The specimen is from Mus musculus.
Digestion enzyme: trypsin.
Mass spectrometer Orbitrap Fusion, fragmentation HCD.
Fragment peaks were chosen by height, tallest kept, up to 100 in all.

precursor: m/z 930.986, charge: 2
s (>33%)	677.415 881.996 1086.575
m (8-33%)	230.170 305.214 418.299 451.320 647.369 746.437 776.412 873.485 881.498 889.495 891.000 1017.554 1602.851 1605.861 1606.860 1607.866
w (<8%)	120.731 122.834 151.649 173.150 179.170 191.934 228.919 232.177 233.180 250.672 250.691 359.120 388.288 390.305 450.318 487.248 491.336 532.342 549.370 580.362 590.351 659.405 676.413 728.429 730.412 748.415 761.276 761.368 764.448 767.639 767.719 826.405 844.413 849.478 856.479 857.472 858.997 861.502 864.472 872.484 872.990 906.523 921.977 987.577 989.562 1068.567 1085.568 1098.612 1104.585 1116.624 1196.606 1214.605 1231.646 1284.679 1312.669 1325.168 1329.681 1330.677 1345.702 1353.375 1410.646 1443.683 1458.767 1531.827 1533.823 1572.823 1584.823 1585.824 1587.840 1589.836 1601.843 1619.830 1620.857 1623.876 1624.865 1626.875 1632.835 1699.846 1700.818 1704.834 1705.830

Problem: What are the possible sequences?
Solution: (tmtpro)-LNDELQS(ph)PEK(tmtpro) [almost certain]

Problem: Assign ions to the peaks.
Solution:
- precursor-H3PO4++, 881.996
- y3+, 677.415
- b7-H3PO4+, 1086.575
- y1+, 451.320
- b3+, 647.369
- b4+, 776.412
- b5+, 889.495
- b1+, 418.299
- y4-H3PO4+, 746.437
- whole tag, 305.214
- b6+, 1017.554
- y7-H3PO4+, 1116.624
- b2+, 532.342
- b9-H3PO4+, 1312.669
- a1+, 390.305
- a5+, 861.502
- a4+, 748.415
- y9-H3PO4+, 1345.702
- y2+, 580.362
- y6-H3PO4+, 987.577
- precursor-H2O++, 921.977
- y8-H3PO4+, 1231.646
- y3-H2O+, 659.405
- a6+, 989.562
- y7+, 1214.605
- y4-H2O+, 826.405
- b9+, 1410.646
- int NDE, 359.120
- y4+, 844.413

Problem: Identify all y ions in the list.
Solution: y1, y2, y3, y4 and y7.

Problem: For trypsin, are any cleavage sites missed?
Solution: None were missed.